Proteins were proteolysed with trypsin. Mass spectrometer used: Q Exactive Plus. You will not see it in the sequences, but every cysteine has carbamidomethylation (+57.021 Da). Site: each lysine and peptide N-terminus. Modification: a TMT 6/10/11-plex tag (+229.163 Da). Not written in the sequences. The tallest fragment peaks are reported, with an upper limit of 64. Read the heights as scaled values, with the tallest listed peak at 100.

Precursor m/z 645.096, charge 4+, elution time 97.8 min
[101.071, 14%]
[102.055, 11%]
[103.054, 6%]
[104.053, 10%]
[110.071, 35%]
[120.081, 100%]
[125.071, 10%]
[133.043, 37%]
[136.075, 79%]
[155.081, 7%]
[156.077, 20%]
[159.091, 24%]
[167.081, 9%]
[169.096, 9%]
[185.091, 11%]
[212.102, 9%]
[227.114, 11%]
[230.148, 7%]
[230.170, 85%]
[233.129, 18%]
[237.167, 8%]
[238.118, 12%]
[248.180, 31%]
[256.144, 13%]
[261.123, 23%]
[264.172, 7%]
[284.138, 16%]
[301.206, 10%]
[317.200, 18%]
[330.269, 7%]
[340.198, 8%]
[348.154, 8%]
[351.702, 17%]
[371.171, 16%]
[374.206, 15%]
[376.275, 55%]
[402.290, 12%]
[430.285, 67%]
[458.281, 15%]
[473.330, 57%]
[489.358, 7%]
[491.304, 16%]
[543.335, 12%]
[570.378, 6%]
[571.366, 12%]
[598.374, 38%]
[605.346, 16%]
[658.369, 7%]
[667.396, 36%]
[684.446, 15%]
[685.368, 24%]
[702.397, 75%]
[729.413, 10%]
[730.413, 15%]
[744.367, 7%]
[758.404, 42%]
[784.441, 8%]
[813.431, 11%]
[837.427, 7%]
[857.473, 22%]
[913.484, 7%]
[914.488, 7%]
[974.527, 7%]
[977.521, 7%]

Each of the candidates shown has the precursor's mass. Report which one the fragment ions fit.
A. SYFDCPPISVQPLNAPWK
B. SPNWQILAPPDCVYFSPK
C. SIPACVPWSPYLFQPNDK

Best fit: C

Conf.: 99%
Fragment matches: {"Imm-F": 120.081, "whole tag": 230.170, "Imm-Y": 136.075, "y4": 702.397, "b2": 430.285, "y1": 376.275, "b5": 758.404, "b4": 598.374, "Imm-C(cam)": 133.043, "y4-NH3": 685.368, "Imm-W": 159.091, "int PY": 261.123, "b6": 857.473, "int PY-CO": 233.129, "b1": 317.200, "y4(2+)": 351.702, "y3": 605.346, "int PW": 284.138, "int PWS": 371.171, "y2": 491.304, "int PYL": 374.206, "a5": 730.413, "Imm-Q": 101.071, "int PW-CO": 256.144, "a2": 402.290, "int SP": 185.091, "y5-NH3": 813.431, "int PN": 212.102, "int PA": 169.096, "int SP-H2O": 167.081, "int SPY": 348.154, "y6": 977.521, "int PWSPYL": 744.367, "a4": 570.378}